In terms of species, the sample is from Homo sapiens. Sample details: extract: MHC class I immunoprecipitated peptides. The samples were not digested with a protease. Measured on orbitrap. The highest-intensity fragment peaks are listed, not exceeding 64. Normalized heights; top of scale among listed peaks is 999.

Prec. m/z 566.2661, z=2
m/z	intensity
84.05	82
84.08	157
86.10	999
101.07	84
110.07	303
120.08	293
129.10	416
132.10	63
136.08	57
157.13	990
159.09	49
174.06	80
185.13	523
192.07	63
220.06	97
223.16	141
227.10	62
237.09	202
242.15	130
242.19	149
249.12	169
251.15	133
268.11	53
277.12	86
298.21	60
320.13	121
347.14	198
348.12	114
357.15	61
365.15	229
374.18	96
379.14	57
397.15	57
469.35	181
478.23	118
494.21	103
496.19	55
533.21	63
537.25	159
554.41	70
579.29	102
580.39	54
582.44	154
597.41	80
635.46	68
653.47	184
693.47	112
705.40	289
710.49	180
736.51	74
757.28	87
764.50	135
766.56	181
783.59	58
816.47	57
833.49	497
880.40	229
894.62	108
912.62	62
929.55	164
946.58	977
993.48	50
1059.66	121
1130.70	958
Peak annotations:
- 84.05: E-H2O immonium
- 86.10: L/I immonium
- 101.07: Q immonium
- 110.07: H immonium
- 120.08: F immonium
- 132.10: y1
- 159.09: W immonium
- 242.15: y2-H2O
- 249.12: a2
- 277.12: b2
Putative peptide: FEWGHSQQI (likely)
Observed mass: 1130.518 Da